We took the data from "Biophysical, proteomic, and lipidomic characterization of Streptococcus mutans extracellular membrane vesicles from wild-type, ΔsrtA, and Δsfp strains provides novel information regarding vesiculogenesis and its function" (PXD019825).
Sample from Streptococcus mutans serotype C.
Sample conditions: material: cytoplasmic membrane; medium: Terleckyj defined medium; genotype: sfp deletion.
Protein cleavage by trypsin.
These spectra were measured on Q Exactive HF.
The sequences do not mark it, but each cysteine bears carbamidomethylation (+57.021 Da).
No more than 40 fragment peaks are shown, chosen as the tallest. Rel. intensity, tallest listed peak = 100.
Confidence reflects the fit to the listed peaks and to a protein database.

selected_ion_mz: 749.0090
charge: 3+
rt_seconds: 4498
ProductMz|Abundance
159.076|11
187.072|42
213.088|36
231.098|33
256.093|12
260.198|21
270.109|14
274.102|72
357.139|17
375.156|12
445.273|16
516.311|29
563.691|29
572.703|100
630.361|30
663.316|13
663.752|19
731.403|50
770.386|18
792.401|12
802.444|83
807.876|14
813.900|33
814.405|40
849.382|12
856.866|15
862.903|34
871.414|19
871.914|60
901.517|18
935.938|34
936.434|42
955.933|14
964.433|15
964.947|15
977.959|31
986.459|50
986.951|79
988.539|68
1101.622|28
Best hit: EGEGDICQDCHKWQNLKK
How sure: toss-up, 60%
Next best: none of these - toss-up, 40%
Fragment assignments:
- b2, 187.072
- y12-H2O++, 813.900
- a2, 159.076
- y12-H2O++ 13C, 814.405